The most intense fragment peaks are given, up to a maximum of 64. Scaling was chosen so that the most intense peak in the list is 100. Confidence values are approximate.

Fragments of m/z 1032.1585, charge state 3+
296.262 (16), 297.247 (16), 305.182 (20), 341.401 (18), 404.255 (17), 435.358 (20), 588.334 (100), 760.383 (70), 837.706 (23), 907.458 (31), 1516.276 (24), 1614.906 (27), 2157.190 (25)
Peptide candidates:
1) ILMEMGEFFQVQDDYLDLFGDPSVTGK	60%
Measured neutral mass: 3093.454 Da
Peak identities:
296.262 16 n/a
297.247 16 n/a
305.182 20 y3
341.401 18 n/a
404.255 17 n/a
435.358 20 n/a
588.334 100 y6
760.383 70 y8
837.706 23 n/a
907.458 31 y9
1516.276 24 n/a
1614.906 27 n/a
2157.190 25 n/a

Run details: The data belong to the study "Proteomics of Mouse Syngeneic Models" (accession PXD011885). Sample origin: Mus musculus. Experimental condition: strain: LLCsr; tumor type: lung cancer; extract: membrane-enriched fraction. The peptides result from digestion with trypsin. MS2 spectra: HCD, acquired on Q Exactive.